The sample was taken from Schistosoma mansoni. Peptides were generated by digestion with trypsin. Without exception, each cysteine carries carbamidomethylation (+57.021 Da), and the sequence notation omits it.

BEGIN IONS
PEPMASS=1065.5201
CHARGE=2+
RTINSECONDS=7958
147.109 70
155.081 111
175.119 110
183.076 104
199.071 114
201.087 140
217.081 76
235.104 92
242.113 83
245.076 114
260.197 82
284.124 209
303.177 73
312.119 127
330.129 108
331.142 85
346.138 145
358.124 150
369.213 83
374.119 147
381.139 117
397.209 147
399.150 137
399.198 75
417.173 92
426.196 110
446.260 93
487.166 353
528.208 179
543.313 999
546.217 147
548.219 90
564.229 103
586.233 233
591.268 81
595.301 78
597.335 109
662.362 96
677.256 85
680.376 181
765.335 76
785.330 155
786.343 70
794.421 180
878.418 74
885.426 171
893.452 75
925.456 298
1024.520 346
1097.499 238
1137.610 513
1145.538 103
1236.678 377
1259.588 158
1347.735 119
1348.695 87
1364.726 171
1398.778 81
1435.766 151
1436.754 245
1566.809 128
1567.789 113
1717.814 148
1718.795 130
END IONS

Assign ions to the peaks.
y2+ +IK = 260.197, y4+ +GE = 446.260, y5+ +P = 543.313, y6+ +H = 680.376, y7+ +N = 794.421, y8+ +M = 925.456, y9+ +V = 1024.520, y10+ +I = 1137.610, y11+ +V = 1236.678, y12+ +Q = 1364.726, y13+ +A = 1435.766, y14+ +M = 1566.809, b2+ +EA = 201.087, b3+ +E = 330.129, b5+ +SF = 564.229, y6-H2O+ = 662.362, b2-H2O+ = 183.076, b3-H2O+ = 312.119, b4-H2O+ = 399.150, b5-H2O+ = 546.217, b6-H2O+ = 677.256, int PG = 155.081, int ES-H2O = 199.071, int ES = 217.081, int PGE = 284.124, int MAQ = 331.142, int PGEI = 397.209

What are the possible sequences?
EAESFMAQVIVMNHPGEIK [99%]

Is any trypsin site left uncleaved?
Count: 0.